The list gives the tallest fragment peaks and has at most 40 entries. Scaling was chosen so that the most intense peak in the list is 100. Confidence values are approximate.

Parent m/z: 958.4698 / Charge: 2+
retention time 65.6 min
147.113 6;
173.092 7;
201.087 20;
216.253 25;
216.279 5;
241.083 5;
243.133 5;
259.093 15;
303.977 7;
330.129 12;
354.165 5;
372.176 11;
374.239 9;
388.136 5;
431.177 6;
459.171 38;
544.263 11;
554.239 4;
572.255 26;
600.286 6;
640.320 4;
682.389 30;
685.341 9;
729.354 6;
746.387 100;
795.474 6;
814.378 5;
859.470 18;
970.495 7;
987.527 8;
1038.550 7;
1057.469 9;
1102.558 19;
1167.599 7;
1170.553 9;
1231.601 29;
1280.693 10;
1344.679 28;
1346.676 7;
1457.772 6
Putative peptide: AEEEILEDQLPM[+15.9949]QNLK
Chance of being right: 0.70
Alternatives: AEEEILEDQLP[+15.9949]MQNLK (0.30)
The doubt is over which residue is modified.
Taxon: Bos taurus
Neutral mass: 1914.925 Da
Peak annotations, taking the likeliest candidate: y6 = 746.387; b4 = 459.171; y6-CH4SO = 682.389; y10 = 1231.601; y11 = 1344.679; b5 = 572.255; b2 = 201.087; y9 = 1102.558; y7 = 859.470; int(EE) = 259.093; b3 = 330.129; a5 = 544.263; int(EEI) = 372.176; b6 = 685.341; b10 = 1170.553; y3 = 374.239; b9 = 1057.469; y8 = 987.527; y9-CH4SO = 1038.550; a2 = 173.092; y10-CH4SO = 1167.599; y8-NH3 = 970.495; y6-NH3 = 729.354; y1 = 147.113; y12 = 1457.772; y7-CH4SO = 795.474; a4 = 431.177; int(EE-H2O) = 241.083; b7 = 814.378; int(EI) = 243.133; int(EEI-H2O) = 354.165; int(EEE) = 388.136

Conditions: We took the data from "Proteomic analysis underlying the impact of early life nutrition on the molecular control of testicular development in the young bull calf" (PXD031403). This sample is of Bos taurus origin. Cleaved with trypsin. For these measurements the instrument was Q Exactive and fragmentation was done by HCD.